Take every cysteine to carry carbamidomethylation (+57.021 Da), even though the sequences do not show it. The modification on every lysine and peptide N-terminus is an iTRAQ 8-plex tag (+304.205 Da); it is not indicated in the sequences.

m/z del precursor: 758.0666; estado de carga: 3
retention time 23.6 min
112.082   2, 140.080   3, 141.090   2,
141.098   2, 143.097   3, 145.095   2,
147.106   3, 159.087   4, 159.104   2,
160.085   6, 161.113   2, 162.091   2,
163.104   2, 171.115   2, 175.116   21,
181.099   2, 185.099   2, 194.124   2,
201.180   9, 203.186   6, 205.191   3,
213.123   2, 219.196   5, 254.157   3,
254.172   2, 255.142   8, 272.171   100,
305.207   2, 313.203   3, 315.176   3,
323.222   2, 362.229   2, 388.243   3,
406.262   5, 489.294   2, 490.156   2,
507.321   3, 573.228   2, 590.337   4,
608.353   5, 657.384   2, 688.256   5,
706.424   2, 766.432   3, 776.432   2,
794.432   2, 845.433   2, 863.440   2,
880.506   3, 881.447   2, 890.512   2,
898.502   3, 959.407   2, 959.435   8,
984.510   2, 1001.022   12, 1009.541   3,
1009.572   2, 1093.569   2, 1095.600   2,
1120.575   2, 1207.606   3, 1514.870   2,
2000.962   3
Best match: TTTWSKPTMQDDPR
Conf.: fairly confident, 90%
Elemental formula: C84[13C]14H158N26[15N]2O31S
Monoisotopic mass: 2271.1779 Da
Precursor error: +0.0 ppm
Intensity explained: 61%
Backbone bonds with an ion: 6 of 13
Organism: Mus musculus
Measured neutral mass: 2271.178 Da
Order not shown by the fragments: S5-K6, P7-D12
Annotated peaks:
112.082   2 <?>, 140.080   3 <?>, 141.090   2 <?>,
141.098   2 <?>, 143.097   3 <?>, 145.095   2 <?>,
147.106   3 <?>, 159.087   4 <?>, 159.104   2 <?>,
160.085   6 <?>, 161.113   2 <?>, 162.091   2 <?>,
163.104   2 <?>, 171.115   2 <?>, 175.116   21 <y1>,
181.099   2 <?>, 185.099   2 <y3-H2O++>, 194.124   2 <?>,
201.180   9 <?>, 203.186   6 <?>, 205.191   3 <?>,
213.123   2 <?>, 219.196   5 <?>, 254.157   3 <?>,
254.172   2 <?>, 255.142   8 <y2-NH3>, 272.171   100 <y2>,
305.207   2 <?>, 313.203   3 <?>, 315.176   3 <?>,
323.222   2 <?>, 362.229   2 <?>, 388.243   3 <?>,
406.262   5 <b1>, 489.294   2 <b2-H2O>, 490.156   2 <internal MQDD>,
507.321   3 <?>, 573.228   2 <internal PTMQD>, 590.337   4 <b3-H2O>,
608.353   5 <b3>, 657.384   2 <b6++>, 688.256   5 <internal PTMQDD>,
706.424   2 <?>, 766.432   3 <a4>, 776.432   2 <b4-H2O>,
794.432   2 <b4>, 845.433   2 <?>, 863.440   2 <b5-H2O>,
880.506   3 <?>, 881.447   2 <?>, 890.512   2 <?>,
898.502   3 <?>, 959.407   2 <?>, 959.435   8 <y8>,
984.510   2 <?>, 1001.022   12 <b12++>, 1009.541   3 <?>,
1009.572   2 <?>, 1093.569   2 <?>, 1095.600   2 <?>,
1120.575   2 <?>, 1207.606   3 <?>, 1514.870   2 <?>,
2000.962   3 <?>

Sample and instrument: Species sampled: Mus musculus. An isogenic pair of normal and Ras-transformed NIH-3T3 mouse fibroblasts was used to test how three chemically different Hsp90 inhibitors (geldanamycin, PU-H71, pochoxime A) change the proteome, and whether transformed cells are more sensitive. Cells were treated at IC25 doses or with DMSO for 24 h, and the eight conditions were multiplexed with iTRAQ 8-plex in three biological experiments, each fractionated before LC-MS/MS. Conditions of this sample: material: cultured fibroblast cells; time: 24 h treatment; medium: DMEM with 10% fetal bovine serum; mixed in run: normal NIH-3T3 and Ras-transformed NIH-3T3 cells treated with vehicle (DMSO), geldanamycin, PU-H71 or pochoxime A. The protease here was trypsin. Spectra were acquired on TripleTOF 5600.